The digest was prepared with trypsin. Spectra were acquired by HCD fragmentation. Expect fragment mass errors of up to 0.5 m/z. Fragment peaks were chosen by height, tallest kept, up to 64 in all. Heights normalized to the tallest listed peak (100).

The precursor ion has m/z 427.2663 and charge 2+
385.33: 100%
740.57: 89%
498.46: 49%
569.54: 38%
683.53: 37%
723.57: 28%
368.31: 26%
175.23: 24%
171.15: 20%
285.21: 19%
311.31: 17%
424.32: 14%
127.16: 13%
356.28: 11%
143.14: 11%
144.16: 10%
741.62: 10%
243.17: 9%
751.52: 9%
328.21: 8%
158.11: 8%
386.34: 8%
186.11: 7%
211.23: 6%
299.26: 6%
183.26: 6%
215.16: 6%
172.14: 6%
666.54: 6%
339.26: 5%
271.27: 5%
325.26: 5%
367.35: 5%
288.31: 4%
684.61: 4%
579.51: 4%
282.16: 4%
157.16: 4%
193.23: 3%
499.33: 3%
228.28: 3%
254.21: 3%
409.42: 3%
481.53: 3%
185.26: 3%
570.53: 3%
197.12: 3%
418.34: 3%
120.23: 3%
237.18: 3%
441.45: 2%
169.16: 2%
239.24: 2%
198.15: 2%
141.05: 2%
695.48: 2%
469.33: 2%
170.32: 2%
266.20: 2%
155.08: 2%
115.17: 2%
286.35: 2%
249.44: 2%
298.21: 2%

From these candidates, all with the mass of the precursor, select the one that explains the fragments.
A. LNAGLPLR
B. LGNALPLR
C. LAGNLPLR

Choice B (LGNALPLR). How many b and y ions does each candidate match? 10 for A, 12 for B and 9 for C.

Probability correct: 0.99
Peak assignments:
385.33,y3+
740.57,y7+
498.46,y4+
569.54,y5+
683.53,y6+
723.57,y7-NH3+
368.31,y3-NH3+
175.23,y1+
171.15,b2+
285.21,b3+
356.28,b4+
143.14,a2+
741.62,y7+ iso1
386.34,y3+ iso1
666.54,y6-NH3+
339.26,b4-NH3+
271.27,y2-NH3+
367.35,y3-H2O+
288.31,y2+
684.61,y6+ iso1
157.16,y1-H2O+
499.33,y4+ iso1
570.53,y5+ iso1
469.33,b5+